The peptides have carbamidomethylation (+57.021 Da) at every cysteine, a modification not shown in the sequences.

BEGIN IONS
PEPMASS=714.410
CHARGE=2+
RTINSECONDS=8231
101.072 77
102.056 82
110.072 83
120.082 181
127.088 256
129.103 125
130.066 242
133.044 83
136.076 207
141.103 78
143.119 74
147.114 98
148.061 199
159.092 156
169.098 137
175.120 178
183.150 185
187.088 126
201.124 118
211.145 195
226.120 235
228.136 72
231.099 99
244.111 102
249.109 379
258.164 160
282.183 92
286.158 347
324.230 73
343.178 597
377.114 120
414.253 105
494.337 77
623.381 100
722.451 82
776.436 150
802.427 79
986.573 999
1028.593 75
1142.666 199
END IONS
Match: VWGVPLPIVYER (0.90)
Modifications: none
Formula: C70H106N16O16
Theoretical neutral mass: 1426.7973 Da
Intensity explained: 52%
Bond coverage: 5 of 11
Protein match: isoleucine--tRNA ligase (CAALFM_CR03400WA, A0A1D8PSG5)
Measured neutral mass: 1426.805 Da
Annotation:
175.12  y_1
776.44  y_6
986.57  y_8
1142.67  y_10
286.16  b_2
343.18  b_3
258.16  a_2
183.15  int(PL-CO)
211.15  int(PL)
244.11  int(WG)
324.23  int(LPI)
102.06  imm. E
136.08  imm. Y
159.09  imm. W
Apparently also in the isolation window: APLLVEVQETVTE, 2+, precursor 714.39. Ions: y_1 148.06, b_2 169.10, y_2 249.11, b_3 282.18, b_5 494.34, b_6 623.38, b_7 722.45

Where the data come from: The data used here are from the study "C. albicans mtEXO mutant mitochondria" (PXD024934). Sampled organism(s): Candida albicans. Conditions of this sample: material: isolated mitochondria; extract: FASP trypsin digest. Digestion of the proteins employed trypsin. The instrument was LTQ Orbitrap Elite, and the fragmentation method was HCD.